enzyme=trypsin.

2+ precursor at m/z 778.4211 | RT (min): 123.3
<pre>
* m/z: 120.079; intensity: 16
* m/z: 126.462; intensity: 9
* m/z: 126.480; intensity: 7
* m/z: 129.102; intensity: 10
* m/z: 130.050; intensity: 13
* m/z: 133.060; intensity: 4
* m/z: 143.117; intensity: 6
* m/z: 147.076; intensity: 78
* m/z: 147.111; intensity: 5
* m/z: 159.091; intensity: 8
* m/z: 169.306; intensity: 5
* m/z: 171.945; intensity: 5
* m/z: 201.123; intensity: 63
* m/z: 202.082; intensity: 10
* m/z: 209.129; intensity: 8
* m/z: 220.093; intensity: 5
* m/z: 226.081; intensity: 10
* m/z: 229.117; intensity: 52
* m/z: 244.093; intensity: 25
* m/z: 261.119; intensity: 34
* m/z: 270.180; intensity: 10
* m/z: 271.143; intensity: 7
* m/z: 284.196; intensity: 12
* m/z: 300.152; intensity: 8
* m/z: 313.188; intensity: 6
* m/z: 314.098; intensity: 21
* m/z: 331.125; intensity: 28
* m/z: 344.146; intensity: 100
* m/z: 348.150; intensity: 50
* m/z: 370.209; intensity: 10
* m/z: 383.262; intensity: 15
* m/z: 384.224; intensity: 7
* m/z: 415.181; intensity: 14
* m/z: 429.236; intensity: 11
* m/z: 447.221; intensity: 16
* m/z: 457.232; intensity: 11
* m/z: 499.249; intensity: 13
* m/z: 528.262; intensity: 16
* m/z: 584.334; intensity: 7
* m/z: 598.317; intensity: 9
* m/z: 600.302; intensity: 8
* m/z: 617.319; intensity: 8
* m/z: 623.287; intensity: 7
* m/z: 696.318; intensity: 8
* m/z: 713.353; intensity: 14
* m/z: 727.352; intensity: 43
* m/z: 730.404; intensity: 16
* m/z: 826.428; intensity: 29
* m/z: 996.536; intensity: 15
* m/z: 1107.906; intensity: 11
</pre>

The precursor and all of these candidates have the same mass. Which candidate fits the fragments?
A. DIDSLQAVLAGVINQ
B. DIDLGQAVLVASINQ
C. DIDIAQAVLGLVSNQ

C = DIDIAQAVLGLVSNQ.

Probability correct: 99%
Peak annotations:
ion	m/z
y1-17	130.050
y1	147.076
a2	201.123
int. SN	202.082
b2	229.117
y2-17	244.093
y2	261.119
int. VLG	270.180
int. AVL	284.196
int. DIA	300.152
int. IAQ	313.188
y3-17	331.125
b3	344.146
y3	348.150
int. AQAV	370.209
int. VLGL	383.262
int. IAQA	384.224
a4	429.236
y4	447.221
b4	457.232
b5	528.262
y6-17	600.302
y6	617.319
b7	727.352
y7	730.404
b8	826.428
b10	996.536